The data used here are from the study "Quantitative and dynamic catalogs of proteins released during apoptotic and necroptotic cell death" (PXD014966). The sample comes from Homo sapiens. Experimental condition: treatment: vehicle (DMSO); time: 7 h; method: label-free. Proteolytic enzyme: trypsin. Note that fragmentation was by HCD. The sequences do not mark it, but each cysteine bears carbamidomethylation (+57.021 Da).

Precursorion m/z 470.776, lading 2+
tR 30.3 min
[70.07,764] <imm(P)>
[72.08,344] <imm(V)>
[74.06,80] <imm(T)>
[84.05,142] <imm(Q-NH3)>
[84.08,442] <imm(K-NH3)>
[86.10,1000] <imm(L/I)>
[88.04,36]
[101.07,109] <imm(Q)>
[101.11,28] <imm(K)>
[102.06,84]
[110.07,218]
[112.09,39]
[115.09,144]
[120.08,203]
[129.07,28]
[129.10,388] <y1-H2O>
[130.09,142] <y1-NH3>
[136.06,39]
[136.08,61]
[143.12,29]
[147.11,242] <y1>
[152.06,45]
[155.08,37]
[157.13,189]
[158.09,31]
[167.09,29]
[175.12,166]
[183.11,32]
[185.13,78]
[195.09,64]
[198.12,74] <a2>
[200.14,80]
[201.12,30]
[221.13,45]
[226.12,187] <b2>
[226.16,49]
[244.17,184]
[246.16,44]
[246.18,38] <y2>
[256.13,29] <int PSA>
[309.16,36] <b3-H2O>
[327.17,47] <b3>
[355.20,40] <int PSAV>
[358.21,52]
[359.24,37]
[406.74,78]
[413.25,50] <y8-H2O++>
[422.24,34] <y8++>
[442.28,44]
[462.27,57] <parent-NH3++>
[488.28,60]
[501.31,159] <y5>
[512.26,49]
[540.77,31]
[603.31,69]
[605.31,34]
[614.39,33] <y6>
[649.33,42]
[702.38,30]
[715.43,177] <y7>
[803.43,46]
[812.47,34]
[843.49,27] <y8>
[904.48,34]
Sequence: PQTLPSAVK
Chance of being right: 99%
Formula: C42H73N11O13; Monoisotopic mass: 939.5389 Da; Cleavages seen: 6 of 8; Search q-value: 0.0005; Source protein: Nuclear inhibitor of protein phosphatase 1 (PPP1R8, Q12972); Residues: 130-138; Protein's organism: Homo sapiens; Residues whose order the peaks leave open: P5-A7